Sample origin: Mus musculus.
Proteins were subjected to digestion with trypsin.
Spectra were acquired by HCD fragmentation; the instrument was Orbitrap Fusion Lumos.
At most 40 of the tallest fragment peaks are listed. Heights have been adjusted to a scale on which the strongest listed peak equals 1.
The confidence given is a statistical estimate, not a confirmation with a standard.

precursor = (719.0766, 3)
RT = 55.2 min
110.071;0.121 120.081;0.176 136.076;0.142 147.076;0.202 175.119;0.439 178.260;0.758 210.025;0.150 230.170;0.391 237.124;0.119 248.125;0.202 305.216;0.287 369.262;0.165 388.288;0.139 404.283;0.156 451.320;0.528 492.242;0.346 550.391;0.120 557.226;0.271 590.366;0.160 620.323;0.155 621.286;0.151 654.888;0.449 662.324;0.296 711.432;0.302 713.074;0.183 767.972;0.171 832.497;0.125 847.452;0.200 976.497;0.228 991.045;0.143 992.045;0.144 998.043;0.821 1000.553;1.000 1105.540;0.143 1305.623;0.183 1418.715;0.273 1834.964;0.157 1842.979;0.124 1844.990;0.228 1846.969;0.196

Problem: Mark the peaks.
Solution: 175.119 is y1 +R, 492.242 is y4 +TSE, 621.286 is y5 +E, 847.452 is y7 +LI, 976.497 is y8 +E, 1105.540 is y9 +Q[+0.9840], 1305.623 is y11 +AE, 1418.715 is y12 +L, 369.262 is b1^2 +[+304.2071]-K[+304.2071], 590.366 is b5^2, 654.888 is b6^2 +E, 711.432 is b7^2 +L, 767.972 is b8^2 +I, 832.497 is b9^2 +E, 713.074 is prec-H2O^3, 305.216 is intact tag

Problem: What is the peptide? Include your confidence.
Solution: [+304.2071]-K[+304.2071]LAEQ[+0.9840]ELIETSER
P(correct): 99%

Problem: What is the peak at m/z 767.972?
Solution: That's b8^2 at m/z 767.972, in other words the first 8 residues (KLAEQELI), charge 2+.